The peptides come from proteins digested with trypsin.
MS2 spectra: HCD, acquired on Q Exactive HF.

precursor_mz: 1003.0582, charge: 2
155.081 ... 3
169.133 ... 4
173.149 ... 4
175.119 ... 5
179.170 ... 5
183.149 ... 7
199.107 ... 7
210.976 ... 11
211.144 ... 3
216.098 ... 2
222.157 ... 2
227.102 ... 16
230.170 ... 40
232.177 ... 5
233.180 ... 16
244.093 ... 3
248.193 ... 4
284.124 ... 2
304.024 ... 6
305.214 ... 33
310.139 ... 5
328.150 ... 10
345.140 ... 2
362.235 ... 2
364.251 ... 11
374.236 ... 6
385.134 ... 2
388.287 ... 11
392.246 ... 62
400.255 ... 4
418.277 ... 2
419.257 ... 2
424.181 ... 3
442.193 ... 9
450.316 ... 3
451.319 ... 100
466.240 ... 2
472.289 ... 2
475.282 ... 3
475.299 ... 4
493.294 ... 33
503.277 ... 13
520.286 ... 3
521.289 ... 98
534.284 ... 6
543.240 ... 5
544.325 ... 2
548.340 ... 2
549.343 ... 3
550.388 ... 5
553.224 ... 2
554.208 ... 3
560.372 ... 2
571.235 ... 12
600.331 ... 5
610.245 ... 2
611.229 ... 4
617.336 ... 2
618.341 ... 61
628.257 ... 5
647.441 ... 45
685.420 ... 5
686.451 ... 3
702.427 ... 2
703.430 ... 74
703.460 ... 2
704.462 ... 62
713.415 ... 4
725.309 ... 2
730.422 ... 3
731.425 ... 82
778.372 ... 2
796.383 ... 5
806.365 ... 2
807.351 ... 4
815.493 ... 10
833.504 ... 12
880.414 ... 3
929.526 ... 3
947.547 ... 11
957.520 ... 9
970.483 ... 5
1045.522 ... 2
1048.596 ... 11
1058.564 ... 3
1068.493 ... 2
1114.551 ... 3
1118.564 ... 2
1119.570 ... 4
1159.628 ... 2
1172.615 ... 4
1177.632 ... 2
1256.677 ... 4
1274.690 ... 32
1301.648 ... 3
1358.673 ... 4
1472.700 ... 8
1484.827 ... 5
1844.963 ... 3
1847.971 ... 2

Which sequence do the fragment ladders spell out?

Neutral precursor mass: 2004.102 Da, from m/z 1003.0582 at charge 2+.

y series, C-terminal residue first, counted from water plus a proton (19.018):
y1 451.319: +432.301 = K(+304.21)
y2 550.388: +99.069 = V
y3 647.441: +97.053 = P
y4 704.462: +57.021 = G
y5 833.504: +129.042 = E
y6 947.547: +114.043 = N
y7 1048.596: +101.049 = T
y8 1177.632: +129.036 = E
y9 1274.690: +97.058 = P
y11 1484.827: +210.137 = perhaps L/I + P (order unknown)
How far from the last y ion to MH+? 520.28 = perhaps D + T, or E + S, after taking off the terminal +304.21 (order unknown)

b series from the N-terminal end, starting value H+ (1.007):
b1 392.246: +391.239 = S with the terminal +304.21
b2 521.289: +129.043 = E
b3 618.341: +97.052 = P
b4 731.425: +113.084 = L/I
b6 957.520: +226.095 = perhaps E + P (order unknown)
b7 1058.564: +101.044 = T
b8 1172.615: +114.051 = N
b9 1301.648: +129.033 = E
b10 1358.673: +57.025 = G
From the final b ion to the whole peptide (MH+ minus water): 628.43 = an unassigned stretch

Matched peptide: (+304.21)-SEPIPETNEGPVK(+304.21). Calculated mass: 2004.102 Da. These steps cannot tell L from I.

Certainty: 99%
Interpreted peaks: 155.081 -> int(GP), 183.149 -> int(PI-28), 199.107 -> int(EP-28), 211.144 -> int(PI), 216.098 -> int(TN), 227.102 -> int(EP), 244.093 -> int(NE), 284.124 -> int(EGP), 305.214 -> intact tag, 310.139 -> int(PET-18), 328.150 -> int(PET), 345.140 -> int(ETN), 364.251 -> a1, 392.246 -> b1, 442.193 -> int(PETN), 451.319 -> y1, 493.294 -> a2, 503.277 -> b2-18, 521.289 -> b2, 550.388 -> y2, 571.235 -> int(PETNE), 600.331 -> b3-18, 618.341 -> b3, 628.257 -> int(PETNEG), 647.441 -> y3, 686.451 -> y4-18, 703.430 -> a4, 704.462 -> y4, 713.415 -> b4-18, 731.425 -> b4, 815.493 -> y5-18, 833.504 -> y5, 929.526 -> a6, 947.547 -> y6, 957.520 -> b6, 1048.596 -> y7, 1058.564 -> b7, 1159.628 -> y8-18, 1172.615 -> b8, 1177.632 -> y8, 1256.677 -> y9-18, 1274.690 -> y9, 1301.648 -> b9, 1358.673 -> b10, 1484.827 -> y11